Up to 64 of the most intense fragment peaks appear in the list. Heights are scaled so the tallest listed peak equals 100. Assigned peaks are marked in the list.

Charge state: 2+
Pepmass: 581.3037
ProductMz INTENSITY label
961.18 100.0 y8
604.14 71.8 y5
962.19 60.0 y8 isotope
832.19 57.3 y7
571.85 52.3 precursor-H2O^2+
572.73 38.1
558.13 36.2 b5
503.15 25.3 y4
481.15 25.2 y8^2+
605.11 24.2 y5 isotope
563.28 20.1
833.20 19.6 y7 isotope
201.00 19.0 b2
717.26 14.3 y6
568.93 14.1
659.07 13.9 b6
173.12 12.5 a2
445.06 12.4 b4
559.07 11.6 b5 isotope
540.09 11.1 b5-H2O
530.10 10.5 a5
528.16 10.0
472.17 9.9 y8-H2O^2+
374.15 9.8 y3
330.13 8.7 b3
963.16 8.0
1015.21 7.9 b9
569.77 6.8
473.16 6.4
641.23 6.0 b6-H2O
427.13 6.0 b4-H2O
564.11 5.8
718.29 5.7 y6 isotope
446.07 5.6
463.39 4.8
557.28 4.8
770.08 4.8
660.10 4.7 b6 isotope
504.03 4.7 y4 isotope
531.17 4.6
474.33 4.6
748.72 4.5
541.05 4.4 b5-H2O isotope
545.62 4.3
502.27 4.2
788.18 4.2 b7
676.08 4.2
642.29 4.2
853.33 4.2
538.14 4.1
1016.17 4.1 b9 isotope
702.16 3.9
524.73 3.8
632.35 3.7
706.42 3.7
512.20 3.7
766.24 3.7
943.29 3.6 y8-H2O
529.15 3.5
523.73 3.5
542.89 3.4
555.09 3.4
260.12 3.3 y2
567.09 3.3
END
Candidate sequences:
1) SLEDITENLK, confident
Mods: none
Molecular formula: C49H84N12O20
Precursor error: +0.3 ppm
Explained intensity: 76%
Protein match: peptidylprolyl isomerase (KP509_32G007000, A0A8T2QSX5)
Location: 163-172
Taxon: Ceratopteris richardii
Observed mass: 1160.593 Da

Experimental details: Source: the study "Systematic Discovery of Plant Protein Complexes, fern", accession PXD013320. Sample organism: Ceratopteris richardii. Sample details: run type: fraction series; material: frond extract; extract: native extract, size exclusion chromatography. The peptides come from proteins digested with trypsin. Analysis was carried out on Orbitrap Fusion. Fragments were measured at unit resolution, so match them within 0.5 m/z.